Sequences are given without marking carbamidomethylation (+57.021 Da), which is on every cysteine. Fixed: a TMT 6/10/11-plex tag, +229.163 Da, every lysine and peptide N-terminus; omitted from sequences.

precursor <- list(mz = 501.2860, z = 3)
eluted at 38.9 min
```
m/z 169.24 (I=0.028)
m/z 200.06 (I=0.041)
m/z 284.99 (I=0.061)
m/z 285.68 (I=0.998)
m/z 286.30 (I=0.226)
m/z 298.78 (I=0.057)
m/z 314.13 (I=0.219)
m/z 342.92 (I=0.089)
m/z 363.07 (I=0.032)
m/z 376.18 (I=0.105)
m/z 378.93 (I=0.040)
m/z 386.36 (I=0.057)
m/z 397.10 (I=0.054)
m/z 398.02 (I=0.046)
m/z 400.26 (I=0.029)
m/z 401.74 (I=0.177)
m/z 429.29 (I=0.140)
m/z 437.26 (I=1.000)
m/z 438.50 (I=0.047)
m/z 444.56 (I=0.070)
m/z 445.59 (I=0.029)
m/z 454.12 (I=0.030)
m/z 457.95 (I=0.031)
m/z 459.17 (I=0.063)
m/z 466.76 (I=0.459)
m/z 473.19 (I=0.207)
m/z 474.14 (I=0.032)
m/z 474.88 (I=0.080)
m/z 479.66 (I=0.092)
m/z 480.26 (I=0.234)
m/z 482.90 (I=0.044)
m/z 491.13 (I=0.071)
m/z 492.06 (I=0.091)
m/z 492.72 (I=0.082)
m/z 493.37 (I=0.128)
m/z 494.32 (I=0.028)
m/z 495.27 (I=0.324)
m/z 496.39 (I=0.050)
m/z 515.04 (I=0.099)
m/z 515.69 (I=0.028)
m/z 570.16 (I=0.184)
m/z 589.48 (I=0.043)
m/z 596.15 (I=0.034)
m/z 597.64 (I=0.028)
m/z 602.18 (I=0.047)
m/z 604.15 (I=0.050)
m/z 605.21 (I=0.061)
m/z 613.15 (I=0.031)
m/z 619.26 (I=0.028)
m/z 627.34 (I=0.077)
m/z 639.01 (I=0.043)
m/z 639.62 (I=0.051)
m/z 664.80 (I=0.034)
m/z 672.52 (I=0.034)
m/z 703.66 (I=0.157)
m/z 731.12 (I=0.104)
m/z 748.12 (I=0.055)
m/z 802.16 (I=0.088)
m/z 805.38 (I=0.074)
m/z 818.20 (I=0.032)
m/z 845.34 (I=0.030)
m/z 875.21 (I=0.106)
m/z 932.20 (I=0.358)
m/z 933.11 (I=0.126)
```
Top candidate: CIVESGGPPK (99%)
Formula: C60[13C]8H114N14[15N]2O19S; Calculated mass: 1500.8376 Da; Error: -0.9 ppm; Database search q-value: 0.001
Fragment matches:
285.68  y3^2+
314.13  y4^2+
342.92  y5^2+
376.18  y1
429.29  b6-18^2+
466.76  b7^2+
473.19  y2
474.14  y2 M+1
495.27  prec-18^3+
515.04  b8^2+
570.16  y3
602.18  b3
627.34  y4
731.12  b4
818.20  b5
875.21  b6
932.20  b7
933.11  b7 M+1

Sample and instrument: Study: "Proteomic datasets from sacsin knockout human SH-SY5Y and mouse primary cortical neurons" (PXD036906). Sample species: Mus musculus. Peptides were generated by digestion with trypsin. Fragmentation used: CID. Fragment m/z values are accurate only to about 0.5.